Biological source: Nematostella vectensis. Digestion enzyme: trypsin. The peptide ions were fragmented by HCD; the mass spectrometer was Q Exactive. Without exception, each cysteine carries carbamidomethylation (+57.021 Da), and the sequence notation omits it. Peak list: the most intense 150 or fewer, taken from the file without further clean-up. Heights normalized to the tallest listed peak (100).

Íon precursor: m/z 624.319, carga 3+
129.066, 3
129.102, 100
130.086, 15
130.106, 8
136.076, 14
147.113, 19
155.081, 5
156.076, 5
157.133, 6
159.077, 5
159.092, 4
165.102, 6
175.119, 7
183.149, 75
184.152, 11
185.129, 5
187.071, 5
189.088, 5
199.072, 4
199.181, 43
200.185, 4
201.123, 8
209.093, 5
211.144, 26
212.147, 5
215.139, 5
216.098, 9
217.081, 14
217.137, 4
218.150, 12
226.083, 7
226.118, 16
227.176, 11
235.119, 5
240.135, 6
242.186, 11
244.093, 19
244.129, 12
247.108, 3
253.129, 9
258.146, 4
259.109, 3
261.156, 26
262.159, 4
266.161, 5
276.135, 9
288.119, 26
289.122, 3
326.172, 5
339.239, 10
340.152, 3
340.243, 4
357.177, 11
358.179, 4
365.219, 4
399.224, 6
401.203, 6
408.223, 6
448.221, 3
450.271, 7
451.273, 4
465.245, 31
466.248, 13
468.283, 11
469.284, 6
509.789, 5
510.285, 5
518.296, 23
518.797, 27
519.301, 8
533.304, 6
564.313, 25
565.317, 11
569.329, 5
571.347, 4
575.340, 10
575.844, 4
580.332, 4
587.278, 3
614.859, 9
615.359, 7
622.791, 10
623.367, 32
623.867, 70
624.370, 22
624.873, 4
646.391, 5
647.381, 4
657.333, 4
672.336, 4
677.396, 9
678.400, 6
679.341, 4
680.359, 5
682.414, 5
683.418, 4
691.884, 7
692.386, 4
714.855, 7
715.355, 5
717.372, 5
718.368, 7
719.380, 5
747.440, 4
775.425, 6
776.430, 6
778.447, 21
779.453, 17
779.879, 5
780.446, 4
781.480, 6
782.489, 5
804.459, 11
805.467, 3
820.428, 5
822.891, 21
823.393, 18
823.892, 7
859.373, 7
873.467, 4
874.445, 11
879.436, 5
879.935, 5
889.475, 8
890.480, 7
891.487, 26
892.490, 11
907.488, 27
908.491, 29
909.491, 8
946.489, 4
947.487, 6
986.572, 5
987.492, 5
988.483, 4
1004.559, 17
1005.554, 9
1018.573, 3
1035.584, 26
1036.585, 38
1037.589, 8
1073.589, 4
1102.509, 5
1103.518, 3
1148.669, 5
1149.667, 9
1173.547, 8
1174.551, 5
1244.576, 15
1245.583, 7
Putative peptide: LLSEAIAADKSDEYFAK
Chance of being right: 0.99
Modifications: none | Theoretical neutral mass: 1869.9360 Da | Explained intensity: 24% | Backbone bonds with an ion: 14 of 16 | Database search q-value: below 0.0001 | Source protein: VOC domain-containing protein (NEMVEDRAFT_v1g179620, A7RM33) | Species: Nematostella vectensis | Observed mass: 1869.935 Da | Residues the ladder does not order: S3-E4, S11-D12
Marked peaks:
| m/z | ion |
|---|---|
| 147.113 | y1 |
| 218.150 | y2 |
| 365.219 | y3 |
| 657.333 | y5 |
| 859.373 | y7 |
| 987.492 | y8 |
| 1102.509 | y9 |
| 1173.547 | y10 |
| 587.278 | y10++ |
| 1244.576 | y11 |
| 679.341 | y12++ |
| 714.855 | y13++ |
| 822.891 | y15++ |
| 879.436 | y16++ |
| 227.176 | b2 |
| 672.336 | b13++ |
| 129.102 | y1-H2O |
| 130.086 | y1-NH3 |
| 201.123 | y2-NH3 |
| 199.181 | a2 |
| 136.076 | imm Y |
| 130.106 | y1-H2O M+1 |
| 200.185 | a2 M+1 |
| 715.355 | y13++ M+1 |
| 823.393 | y15++ M+1 |
| 823.892 | y15++ M+2 |
| 879.935 | y16++ M+1 |
| 1103.518 | y9 M+1 |
| 1174.551 | y10 M+1 |
| 1245.583 | y11 M+1 |